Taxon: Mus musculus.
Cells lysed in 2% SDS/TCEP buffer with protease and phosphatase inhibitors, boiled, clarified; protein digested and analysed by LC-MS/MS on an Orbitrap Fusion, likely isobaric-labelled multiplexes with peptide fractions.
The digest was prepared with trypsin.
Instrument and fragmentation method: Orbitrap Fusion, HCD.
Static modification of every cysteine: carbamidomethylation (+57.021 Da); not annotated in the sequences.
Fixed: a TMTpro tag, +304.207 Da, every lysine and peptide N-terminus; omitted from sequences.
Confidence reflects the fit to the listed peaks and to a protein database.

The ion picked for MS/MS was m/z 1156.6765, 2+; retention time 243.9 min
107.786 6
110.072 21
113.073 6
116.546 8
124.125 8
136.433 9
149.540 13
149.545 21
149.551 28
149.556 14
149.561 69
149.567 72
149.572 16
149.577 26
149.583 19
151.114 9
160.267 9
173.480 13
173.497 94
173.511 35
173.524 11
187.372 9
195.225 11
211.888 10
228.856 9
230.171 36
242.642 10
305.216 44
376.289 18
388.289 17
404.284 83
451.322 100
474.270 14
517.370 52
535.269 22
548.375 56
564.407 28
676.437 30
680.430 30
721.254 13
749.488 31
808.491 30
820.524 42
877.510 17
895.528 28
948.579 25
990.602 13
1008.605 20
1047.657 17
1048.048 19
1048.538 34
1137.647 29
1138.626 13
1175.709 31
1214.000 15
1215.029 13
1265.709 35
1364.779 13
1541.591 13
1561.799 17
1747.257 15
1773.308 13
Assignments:
- 451.32: y1
- 564.41: y2
- 749.49: y4
- 820.52: y5
- 948.58: y6
- 1047.66: y7
- 1175.71: y9
- 404.28: b1
- 517.37: b2
- 680.43: b3
- 808.49: b4
- 895.53: b5
- 1008.61: b6
- 1137.65: b7
- 1265.71: b9
- 1364.78: b10
- 877.51: b5-H2O
- 990.60: b6-H2O
- 376.29: a1
- 305.22: intact tag
Sequences that fit:
#1 VIYQSLEGAVQAGQLK: 0.99
PTMs: only the fixed ones
Calculated mass: 2311.3397 Da
Precursor mass error: -0.5 ppm
Intensity explained: 43%
Bond coverage: 13 of 15
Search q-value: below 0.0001
Protein: Plectin (Plec, Q9QXS1)
Organism: Mus musculus
Residues whose order the peaks leave open: G8-A9, G13-Q14